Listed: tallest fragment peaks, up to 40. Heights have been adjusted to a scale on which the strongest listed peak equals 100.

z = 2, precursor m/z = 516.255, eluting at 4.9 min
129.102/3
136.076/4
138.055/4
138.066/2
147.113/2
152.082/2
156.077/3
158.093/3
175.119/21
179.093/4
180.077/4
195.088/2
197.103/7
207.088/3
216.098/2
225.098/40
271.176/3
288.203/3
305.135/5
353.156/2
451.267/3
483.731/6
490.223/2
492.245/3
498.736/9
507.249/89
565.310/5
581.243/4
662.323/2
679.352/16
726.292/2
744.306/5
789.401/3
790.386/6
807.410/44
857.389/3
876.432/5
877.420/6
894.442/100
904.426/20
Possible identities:
1. HSQNNYLR [0.99]
Mods: none
Theoretical neutral mass: 1030.4944 Da
Bonds covered: 7 of 7
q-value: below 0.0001
Observed mass: 1030.495 Da
Peak assignments: [(175.119, "y1"), (288.203, "y2"), (451.267, "y3"), (565.310, "y4"), (679.352, "y5"), (807.410, "y6"), (894.442, "y7"), (225.098, "b2"), (353.156, "b3"), (581.243, "b5"), (744.306, "b6"), (857.389, "b7"), (158.093, "y1-NH3"), (271.176, "y2-NH3"), (662.323, "y5-NH3"), (790.386, "y6-NH3"), (876.432, "y7-H2O"), (877.420, "y7-NH3"), (207.088, "b2-H2O"), (726.292, "b6-H2O"), (197.103, "a2"), (507.249, "precursor-H2O 2+"), (216.098, "int SQ"), (136.076, "immonium Y")]

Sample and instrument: Conditions of this sample: organism: human gut microbiota; material: fecal microbes (stool). Protease: trypsin. Run on Orbitrap Fusion, fragmented with HCD.